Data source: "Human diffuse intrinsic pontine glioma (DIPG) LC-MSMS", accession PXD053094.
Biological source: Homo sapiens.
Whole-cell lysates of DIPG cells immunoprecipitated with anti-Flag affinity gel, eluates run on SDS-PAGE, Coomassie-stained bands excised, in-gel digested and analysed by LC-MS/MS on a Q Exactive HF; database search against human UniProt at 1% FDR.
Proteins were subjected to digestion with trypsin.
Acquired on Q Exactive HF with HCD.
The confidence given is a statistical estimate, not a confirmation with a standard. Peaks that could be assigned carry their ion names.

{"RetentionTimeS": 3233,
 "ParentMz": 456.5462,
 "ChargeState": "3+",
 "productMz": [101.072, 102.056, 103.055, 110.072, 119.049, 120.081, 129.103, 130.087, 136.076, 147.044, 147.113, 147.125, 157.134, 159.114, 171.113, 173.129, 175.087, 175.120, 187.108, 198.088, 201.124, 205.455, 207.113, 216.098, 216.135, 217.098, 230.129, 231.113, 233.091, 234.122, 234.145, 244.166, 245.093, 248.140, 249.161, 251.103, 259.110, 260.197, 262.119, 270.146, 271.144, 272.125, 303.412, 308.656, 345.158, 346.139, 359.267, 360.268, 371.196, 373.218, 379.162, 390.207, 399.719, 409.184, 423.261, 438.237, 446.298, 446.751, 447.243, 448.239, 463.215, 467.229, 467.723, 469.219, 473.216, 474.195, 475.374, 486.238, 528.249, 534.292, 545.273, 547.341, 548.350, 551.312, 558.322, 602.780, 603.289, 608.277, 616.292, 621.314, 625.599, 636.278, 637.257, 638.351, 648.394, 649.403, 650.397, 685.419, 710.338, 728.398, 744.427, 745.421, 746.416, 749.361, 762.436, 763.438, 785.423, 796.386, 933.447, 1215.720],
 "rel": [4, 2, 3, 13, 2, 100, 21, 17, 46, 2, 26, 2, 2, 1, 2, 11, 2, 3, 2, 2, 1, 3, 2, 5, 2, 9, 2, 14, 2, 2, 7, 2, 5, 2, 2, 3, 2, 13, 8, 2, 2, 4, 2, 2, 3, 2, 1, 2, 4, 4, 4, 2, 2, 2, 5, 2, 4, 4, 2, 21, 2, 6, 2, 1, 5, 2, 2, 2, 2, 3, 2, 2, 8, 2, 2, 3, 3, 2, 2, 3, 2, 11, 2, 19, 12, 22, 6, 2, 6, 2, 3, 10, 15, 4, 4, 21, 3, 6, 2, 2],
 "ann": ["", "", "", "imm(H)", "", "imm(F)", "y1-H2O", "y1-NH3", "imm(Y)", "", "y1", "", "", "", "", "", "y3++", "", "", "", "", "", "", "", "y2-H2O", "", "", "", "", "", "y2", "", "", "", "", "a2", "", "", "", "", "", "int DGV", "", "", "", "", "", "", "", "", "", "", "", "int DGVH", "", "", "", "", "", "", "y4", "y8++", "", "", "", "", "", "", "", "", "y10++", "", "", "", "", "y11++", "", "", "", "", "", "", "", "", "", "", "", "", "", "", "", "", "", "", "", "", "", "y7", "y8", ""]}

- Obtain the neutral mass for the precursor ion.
  Taking the proton mass 1.00728 off the m/z and then multiplying by 3 gives 1366.617 Da.

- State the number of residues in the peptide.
  It contains 12 residues.

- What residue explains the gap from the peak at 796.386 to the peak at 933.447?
  The match is histidine (H): gap 137.061, residue mass 137.059.

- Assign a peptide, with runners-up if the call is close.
  YDGVHFSVNDSK [0.99]

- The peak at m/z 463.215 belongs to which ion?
  m/z 463.215 corresponds to y4, i.e. the last 4 residues (NDSK), charge 1+.

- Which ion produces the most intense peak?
  At m/z 120.081 the ion is imm(F), which denotes the immonium ion of phenylalanine.

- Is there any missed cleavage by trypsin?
  Zero.

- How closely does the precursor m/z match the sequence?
  Since the calculated m/z is 456.5457, the error works out to +1.0 ppm.